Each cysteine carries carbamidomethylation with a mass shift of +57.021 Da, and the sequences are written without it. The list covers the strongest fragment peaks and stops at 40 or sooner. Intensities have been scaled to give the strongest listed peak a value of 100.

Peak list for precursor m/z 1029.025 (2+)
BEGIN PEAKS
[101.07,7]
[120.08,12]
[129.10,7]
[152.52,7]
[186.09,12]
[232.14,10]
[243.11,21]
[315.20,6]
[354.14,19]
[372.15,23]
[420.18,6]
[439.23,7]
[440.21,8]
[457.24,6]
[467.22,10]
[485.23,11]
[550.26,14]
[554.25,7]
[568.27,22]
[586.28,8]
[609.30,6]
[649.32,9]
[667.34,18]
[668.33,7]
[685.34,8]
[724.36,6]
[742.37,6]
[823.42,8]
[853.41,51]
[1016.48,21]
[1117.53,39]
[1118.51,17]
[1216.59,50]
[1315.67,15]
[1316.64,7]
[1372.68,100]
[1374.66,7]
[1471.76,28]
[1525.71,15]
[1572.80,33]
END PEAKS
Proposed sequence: EGGQLTVGVVTYPFTFEGR
Match confidence: 99%
Modifications: none | Monoisotopic mass: 2056.0266 Da | Cleavages seen: 11 of 18 | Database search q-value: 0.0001 | Observed mass: 2056.035 Da | Order taken from the database: E1-Q4, P13-F14, T15-E17, G18-R19
Fragment annotation: y2 (232.14); y5 (609.30); y7 (853.41); y8 (1016.48); y9 (1117.53); y10 (1216.59); y11 (1315.67); y12 (1372.68); y13 (1471.76); y14 (1572.80); b4 (372.15); b5 (485.23); b6 (586.28); b7 (685.34); b8 (742.37); y9-H2O++ (550.26); b4-H2O (354.14); b5-H2O (467.22); b6-H2O (568.27); b7-H2O (667.34); b8-H2O (724.36); b9-H2O (823.42); a5 (457.24); int. GQ (186.09); int. GGQ (243.11); imm(Q) (101.07); imm(F) (120.08)

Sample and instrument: Biological source: Marchantia polymorpha. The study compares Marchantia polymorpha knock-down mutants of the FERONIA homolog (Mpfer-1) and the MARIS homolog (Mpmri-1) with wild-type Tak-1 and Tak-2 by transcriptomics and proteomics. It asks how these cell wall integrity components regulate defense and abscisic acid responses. Sample details: run type: fraction series; material: thallus with rhizoids; pooled conditions: Tak-1, Tak-2, Mpfer-1, Mpmri-1; extract: strong cation exchange fractionation; fraction: SCX fraction 6. Digest: trypsin. Instrument: Q Exactive Plus (fragmentation by HCD).